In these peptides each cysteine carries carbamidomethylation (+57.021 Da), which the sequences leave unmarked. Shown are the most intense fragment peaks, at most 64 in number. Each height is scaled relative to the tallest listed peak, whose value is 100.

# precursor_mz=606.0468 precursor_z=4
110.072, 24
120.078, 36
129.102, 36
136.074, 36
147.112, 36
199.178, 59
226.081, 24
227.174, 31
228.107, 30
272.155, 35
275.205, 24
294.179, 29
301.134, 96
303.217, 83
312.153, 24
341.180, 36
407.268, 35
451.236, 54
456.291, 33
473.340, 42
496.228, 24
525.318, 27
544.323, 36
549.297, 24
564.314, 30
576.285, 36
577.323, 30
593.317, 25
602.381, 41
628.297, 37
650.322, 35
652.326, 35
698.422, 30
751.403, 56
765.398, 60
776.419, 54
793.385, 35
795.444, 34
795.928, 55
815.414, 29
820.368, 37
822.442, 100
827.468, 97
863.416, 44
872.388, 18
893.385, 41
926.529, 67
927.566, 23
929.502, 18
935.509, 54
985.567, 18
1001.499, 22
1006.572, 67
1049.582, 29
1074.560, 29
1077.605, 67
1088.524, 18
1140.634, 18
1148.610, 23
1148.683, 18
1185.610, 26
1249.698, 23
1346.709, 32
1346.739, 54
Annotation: 147.112: y_1 +K; 294.179: y_2 +F; 407.268: y_3 +L; 544.323: y_4 +H; 1185.610: y_10; 593.317: y_10^2; 301.134: b_2 +YH; 893.385: b_7; 129.102: y_1-H2O; 1001.499: y_17-H2O^2; 110.072: immonium H; 120.078: immonium F; 136.074: immonium Y
Best hit: YHTESQFLTEHGGNLYHLFK
Estimated confidence: 0.90
Runners-up: none
Modified residues: none
Molecular formula: C112H157N29O32
Calculated monoisotopic mass: 2420.1549 Da
Bonds covered: 7 of 19
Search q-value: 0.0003
Precursor neutral mass: 2420.158 Da
Order not fixed by the main ion series: Y1-H2, T3-F7, L8-E10, H11-Y16

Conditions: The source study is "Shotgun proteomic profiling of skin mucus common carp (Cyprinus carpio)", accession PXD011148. Organism of origin: Cyprinus carpio. The sample: material: skin mucus; treatment: Ichthyophthirius multifiliis exposure by cohabitation; time: 1 day post-exposure; group: exposed 1 day. The proteins underwent trypsin digestion. Instrument of acquisition: TripleTOF 5600.